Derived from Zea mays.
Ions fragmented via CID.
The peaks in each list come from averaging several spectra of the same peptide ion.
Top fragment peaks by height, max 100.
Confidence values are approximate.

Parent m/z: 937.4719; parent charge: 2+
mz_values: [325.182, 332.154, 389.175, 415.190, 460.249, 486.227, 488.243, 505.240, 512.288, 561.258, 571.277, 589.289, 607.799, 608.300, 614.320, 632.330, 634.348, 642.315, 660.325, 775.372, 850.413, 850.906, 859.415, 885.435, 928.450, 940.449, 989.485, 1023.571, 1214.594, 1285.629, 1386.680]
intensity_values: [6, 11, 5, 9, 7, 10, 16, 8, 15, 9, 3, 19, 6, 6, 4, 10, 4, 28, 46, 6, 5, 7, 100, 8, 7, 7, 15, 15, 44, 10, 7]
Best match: GVPAYTAPQPEEAMTALK - 0.90
Monoisotopic mass: 1872.9292 Da; Explained intensity: 82%; Residues the ladder does not order: G1-V2, P3-A4, P8-Q9, P10-E12, A13-K18
Annotated peaks: b4 325.18, internal-PAY 332.15, a5 460.25, b5 488.24, b6-H2O 571.28, b6 589.29, y11++ 607.80, y11++ iso1 608.30, a7 632.33, y6 634.35, b7-H2O 642.32, b7 660.33, y14++ 775.37, y16-H2O++ 850.41, y16-NH3++ 850.91, y16++ 859.42, b9 885.44, precursor-H2O++ 928.45, y9 989.49, y11 1214.59, y12 1285.63, y13 1386.68